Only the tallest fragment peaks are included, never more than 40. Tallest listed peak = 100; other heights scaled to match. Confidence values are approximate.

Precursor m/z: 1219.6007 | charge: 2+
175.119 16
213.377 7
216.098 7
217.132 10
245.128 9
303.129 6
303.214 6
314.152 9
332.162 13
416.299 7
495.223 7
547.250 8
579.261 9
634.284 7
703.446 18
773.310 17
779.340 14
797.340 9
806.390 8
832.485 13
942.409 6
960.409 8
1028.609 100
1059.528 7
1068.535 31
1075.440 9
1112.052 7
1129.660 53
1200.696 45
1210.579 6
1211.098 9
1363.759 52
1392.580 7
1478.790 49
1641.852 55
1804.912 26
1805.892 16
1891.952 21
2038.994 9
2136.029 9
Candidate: SGASPFSYYDYATPVESSILKR
Posterior probability: 99%
Theoretical neutral mass: 2437.1802 Da; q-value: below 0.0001; Precursor neutral mass: 2437.187 Da
Peak annotations: 175.119: y_1, 216.098: b_3, 217.132: internal PF-CO, 245.128: internal PF, 303.129: b_4, 303.214: y_2, 314.152: internal SPF-H2O, 332.162: internal SPF, 416.299: y_3, 495.223: internal PFSY, 547.250: b_6, 634.284: b_7, 703.446: y_6, 773.310: internal PFSYYD, 779.340: b_8-H2O, 797.340: b_8, 832.485: y_7, 942.409: b_9-H2O, 960.409: b_9, 1028.609: y_9, 1059.528: y_18-H2O^2+, 1068.535: y_18^2+, 1075.440: b_10, 1112.052: y_19^2+, 1129.660: y_10, 1200.696: y_11, 1363.759: y_12, 1392.580: b_13-H2O, 1478.790: y_13, 1641.852: y_14, 1804.912: y_15, 1891.952: y_16, 2038.994: y_17

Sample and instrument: The sample was taken from Maribacter sp. MAR_2009_72. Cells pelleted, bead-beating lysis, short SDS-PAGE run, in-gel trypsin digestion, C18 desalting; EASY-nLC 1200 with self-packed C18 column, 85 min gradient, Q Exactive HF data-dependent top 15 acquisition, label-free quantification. Recorded for this sample: strain: MAR_2009_72 (DSM 29384); material: cells; medium: HaHa_100V with 0.3 g/L casamino acids; treatment: galactose; dose: 2 g/L; time: harvest at OD600 0.25. Peptides were generated by digestion with trypsin. Acquired on Q Exactive HF with HCD.